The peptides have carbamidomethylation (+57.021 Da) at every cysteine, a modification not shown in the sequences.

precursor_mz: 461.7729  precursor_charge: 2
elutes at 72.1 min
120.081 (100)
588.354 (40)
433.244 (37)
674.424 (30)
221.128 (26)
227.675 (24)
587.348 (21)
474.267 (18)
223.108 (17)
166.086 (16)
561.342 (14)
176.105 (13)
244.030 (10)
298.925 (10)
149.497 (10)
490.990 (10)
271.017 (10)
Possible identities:
1) FTIKPLGF [secure, 99%]
Calculated monoisotopic mass: 921.5324 Da
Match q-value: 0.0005
From protein: Putative phospholipase B-like 2 (PLBD2, Q8NHP8)
Protein positions: 207-214
Protein's organism: Homo sapiens
Peak assignments:
  120.081 immonium F
  166.086 y1
  221.128 a2
  223.108 y2
  433.244 y4
  561.342 y5
  674.424 y6

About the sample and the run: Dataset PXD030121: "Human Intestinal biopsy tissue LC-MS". Sample organism: Homo sapiens. Sample conditions: material: colon biopsy tissue; clinical group: severe ulcerative colitis; treatment: none (no infliximab history). Peptides were generated by digestion with trypsin. Instrument: Orbitrap Exploris 480 (fragmentation by HCD).